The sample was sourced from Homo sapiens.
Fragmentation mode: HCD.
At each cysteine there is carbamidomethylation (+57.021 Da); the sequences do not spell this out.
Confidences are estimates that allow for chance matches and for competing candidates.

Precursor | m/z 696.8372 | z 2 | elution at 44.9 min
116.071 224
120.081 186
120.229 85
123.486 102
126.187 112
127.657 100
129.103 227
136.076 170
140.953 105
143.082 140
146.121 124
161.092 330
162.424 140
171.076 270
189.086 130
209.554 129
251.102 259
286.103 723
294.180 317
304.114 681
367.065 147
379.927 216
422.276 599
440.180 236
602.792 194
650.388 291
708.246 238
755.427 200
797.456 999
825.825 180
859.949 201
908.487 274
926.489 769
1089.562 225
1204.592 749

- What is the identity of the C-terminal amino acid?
  Lysine [K].

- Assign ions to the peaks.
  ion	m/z
imm. F	120.081
y1-H2O	129.103
imm. Y	136.076
a2	161.092
b2-H2O	171.076
b2	189.086
b3-H2O	286.103
y2	294.180
b3	304.114
y3	422.276
int YEF	440.180
y9++	602.792
y5	650.388
y6	797.456
y7-H2O	908.487
y7	926.489
y8	1089.562
y9	1204.592

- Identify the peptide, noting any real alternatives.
  1. STDYEFLDKFK [firm, 99%]

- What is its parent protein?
  Protein-lysine methyltransferase METTL21C (METTL21C, Q5VZV1), residues 228 to 238.